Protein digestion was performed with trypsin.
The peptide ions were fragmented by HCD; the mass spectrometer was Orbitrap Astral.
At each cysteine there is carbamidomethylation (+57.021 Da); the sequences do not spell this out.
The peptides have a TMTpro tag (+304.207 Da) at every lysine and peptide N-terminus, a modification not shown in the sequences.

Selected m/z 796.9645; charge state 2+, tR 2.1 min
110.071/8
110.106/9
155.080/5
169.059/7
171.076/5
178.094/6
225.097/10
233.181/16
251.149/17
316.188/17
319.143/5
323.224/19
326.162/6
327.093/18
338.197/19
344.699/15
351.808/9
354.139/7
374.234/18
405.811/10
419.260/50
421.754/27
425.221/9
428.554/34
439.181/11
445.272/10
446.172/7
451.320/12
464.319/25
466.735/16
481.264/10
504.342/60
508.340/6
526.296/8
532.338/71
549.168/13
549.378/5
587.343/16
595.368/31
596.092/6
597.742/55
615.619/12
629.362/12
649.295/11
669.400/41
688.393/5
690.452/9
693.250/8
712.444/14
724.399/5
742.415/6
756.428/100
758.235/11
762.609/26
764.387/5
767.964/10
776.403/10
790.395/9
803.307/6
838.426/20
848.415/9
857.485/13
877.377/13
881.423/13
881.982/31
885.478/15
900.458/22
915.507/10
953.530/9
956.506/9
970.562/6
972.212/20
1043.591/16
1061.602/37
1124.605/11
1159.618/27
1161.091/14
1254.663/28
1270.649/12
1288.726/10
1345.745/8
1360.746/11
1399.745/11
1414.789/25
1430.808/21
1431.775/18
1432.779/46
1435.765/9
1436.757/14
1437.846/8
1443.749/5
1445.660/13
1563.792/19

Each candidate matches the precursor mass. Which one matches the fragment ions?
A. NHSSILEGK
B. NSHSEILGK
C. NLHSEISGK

Select C (NLHSEISGK).

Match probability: 99%
Labelled peaks: H immonium at 110.071, HSE internal at 354.139, b(1) at 419.260, y(1) at 451.320, a(2) at 504.342, y(2) at 508.340, b(2) at 532.338, y(3) at 595.368, b(3) at 669.400, y(4)-H2O at 690.452, b(4) at 756.428, a(5) at 857.485, b(5) at 885.478, y(7)-H2O at 1043.591, y(7) at 1061.602, b(8)-H2O at 1124.605